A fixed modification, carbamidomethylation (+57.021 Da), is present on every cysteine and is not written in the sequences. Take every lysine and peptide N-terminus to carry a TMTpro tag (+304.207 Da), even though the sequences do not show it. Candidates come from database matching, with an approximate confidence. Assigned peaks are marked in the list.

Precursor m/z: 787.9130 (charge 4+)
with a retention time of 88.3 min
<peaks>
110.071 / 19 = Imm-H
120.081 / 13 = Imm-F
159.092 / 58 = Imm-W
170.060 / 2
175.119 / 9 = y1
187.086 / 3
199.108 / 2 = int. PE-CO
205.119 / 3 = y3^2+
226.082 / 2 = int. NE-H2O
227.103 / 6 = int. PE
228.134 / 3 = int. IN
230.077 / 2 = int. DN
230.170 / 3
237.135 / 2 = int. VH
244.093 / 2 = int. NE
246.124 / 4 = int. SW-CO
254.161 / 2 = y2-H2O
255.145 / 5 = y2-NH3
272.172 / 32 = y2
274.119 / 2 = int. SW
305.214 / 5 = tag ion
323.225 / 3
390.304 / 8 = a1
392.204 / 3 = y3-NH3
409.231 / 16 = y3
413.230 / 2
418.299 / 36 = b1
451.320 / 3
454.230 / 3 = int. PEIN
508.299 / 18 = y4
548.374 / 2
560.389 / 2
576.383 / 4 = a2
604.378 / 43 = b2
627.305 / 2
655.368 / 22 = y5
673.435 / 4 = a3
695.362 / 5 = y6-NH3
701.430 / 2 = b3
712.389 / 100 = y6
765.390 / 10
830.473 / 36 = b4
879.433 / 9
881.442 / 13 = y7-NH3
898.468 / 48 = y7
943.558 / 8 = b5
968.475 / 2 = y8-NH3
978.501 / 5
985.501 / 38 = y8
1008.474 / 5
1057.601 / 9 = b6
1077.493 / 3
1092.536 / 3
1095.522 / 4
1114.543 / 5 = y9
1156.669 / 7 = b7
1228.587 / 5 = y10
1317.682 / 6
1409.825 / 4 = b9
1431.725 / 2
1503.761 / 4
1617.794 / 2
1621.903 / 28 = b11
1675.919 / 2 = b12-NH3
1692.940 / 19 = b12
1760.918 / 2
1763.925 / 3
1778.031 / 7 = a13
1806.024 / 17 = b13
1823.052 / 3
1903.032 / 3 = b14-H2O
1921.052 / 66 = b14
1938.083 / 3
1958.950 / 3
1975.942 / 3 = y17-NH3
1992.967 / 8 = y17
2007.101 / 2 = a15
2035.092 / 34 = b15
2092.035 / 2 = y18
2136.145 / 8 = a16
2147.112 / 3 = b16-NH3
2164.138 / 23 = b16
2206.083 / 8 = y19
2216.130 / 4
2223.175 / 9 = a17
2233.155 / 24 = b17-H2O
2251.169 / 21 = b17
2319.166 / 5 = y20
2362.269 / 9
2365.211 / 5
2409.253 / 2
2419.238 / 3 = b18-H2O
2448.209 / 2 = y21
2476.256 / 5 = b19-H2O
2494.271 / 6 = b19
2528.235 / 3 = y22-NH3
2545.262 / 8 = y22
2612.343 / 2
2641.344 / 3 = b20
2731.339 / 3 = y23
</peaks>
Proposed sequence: IWPEINVPRPDALDNESWGFVHPR [99%]
Modifications: only the fixed ones
Molecular formula: C139[13C]7H215N37[15N]2O39
Mass error: +0.4 ppm
Bond coverage: 21 of 23
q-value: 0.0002
Neutral mass: 3147.623 Da

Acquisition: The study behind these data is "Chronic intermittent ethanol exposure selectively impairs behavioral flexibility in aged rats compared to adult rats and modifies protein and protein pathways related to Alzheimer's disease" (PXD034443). The sample material stems from Rattus norvegicus. Sample details: material: hippocampus; time: aged (70 weeks old at start); tmt mix: ethanol gavage and water gavage rats; fraction: 8. Cleavage enzyme: trypsin. Analysis was carried out on Q Exactive HF.